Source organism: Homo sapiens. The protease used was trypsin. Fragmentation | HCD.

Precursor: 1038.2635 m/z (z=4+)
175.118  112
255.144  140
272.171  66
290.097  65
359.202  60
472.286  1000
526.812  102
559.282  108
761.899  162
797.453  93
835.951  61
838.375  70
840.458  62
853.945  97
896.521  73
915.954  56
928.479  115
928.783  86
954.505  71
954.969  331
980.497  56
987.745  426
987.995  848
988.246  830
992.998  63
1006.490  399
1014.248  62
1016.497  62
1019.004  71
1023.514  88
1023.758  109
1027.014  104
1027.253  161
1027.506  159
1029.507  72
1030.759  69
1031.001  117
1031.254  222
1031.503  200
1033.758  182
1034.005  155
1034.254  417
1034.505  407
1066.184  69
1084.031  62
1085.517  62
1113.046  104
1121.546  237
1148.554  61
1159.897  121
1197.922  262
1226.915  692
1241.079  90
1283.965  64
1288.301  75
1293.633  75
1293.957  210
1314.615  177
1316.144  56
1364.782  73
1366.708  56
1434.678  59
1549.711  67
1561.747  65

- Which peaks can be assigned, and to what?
  175.118 is y1 | 255.144 is y2-17 | 272.171 is y2 | 290.097 is b3 | 359.202 is y3 | 472.286 is y4 | 526.812 is y9^2 | 559.282 is b5 | 761.899 is b14^2 | 797.453 is y7 | 840.458 is b8 | 853.945 is b16^2 | 896.521 is y8 | 928.479 is y17^2 | 928.783 is y25^3 | 954.505 is b9 | 954.969 is b18^2 | 987.745 is y36^4 | 987.995 is y36^4 isotope | 988.246 is y36^4 2nd isotope | 992.998 is y18^2 | 1019.004 is b19^2 | 1023.514 is b10-18 | 1033.758 is parent-18^4 | 1034.005 is parent-17^4 | 1034.254 is parent-17^4 isotope | 1034.505 is parent-17^4 2nd isotope | 1066.184 is y29^3 | 1085.517 is b30^3 | 1113.046 is y20-17^2 | 1121.546 is y20^2 | 1197.922 is y33^3 | 1226.915 is b34^3 | 1241.079 is b23^2 | 1293.633 is b36^3 | 1293.957 is b36^3 isotope | 1314.615 is y24^2 | 1366.708 is b13 | 1434.678 is b27^2 | 1549.711 is b29^2

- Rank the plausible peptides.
  SDSIRPALNSPVERPSSDQEEGETSAQTERVPLDLSPR
Certainty: 99%